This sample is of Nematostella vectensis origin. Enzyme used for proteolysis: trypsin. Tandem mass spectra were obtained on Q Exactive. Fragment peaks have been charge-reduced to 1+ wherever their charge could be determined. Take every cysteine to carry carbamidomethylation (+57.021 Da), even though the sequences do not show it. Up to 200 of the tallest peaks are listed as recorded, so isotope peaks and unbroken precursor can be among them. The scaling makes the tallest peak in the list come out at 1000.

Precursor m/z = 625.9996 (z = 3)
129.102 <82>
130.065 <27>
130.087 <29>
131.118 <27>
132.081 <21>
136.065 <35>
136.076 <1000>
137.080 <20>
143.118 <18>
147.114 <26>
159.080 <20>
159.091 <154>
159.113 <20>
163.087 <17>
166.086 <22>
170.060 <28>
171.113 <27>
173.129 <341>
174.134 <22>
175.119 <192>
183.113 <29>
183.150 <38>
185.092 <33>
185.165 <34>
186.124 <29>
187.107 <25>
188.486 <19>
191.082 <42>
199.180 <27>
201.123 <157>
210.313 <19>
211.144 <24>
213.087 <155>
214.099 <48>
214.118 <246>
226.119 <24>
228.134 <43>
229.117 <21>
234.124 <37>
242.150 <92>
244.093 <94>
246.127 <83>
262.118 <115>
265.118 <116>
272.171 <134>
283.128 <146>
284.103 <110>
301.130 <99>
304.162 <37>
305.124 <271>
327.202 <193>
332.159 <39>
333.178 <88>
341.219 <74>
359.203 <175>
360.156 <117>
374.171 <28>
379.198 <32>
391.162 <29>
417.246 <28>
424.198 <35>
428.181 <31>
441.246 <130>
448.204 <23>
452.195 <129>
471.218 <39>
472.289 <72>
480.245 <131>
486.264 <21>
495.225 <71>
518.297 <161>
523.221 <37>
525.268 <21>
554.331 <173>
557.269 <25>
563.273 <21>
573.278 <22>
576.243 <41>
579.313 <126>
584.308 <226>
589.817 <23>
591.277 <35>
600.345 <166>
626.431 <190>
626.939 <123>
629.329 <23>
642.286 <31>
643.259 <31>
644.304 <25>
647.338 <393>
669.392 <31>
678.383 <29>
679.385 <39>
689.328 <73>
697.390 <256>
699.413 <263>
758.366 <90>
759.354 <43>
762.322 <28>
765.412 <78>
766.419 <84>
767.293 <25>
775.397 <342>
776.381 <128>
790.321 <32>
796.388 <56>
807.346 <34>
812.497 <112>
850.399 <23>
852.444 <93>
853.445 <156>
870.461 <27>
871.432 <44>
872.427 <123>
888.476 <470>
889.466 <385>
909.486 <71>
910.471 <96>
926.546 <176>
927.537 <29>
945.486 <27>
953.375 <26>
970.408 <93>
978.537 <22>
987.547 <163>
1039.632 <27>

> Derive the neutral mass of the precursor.
Neutral mass: 1874.977 Da; formula: (m/z − 1.00728) × 3.

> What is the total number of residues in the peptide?
It has 16 residues.

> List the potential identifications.
- SIDQFANLVLQETIER [99%]

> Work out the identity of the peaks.
888.476 y7
647.338 y5
775.397 y6
173.129 a2
327.202 internal NLV
175.119 y1
987.547 y8
518.297 y4
201.123 b2
758.366 y6-NH3
341.219 internal VLQ
871.432 b8-H2O
304.162 y2
591.277 b5
379.198 y6-H2O²⁺
183.113 b2-H2O
391.162 internal DQF
417.246 y3
870.461 y7-H2O
644.304 b6-H2O
629.329 y5-H2O
174.134 a2 isotope

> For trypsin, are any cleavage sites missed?
None.

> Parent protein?
U6 snRNA-associated Sm-like protein LSm1 (LSM1, A7RYM0), residues 34 to 49.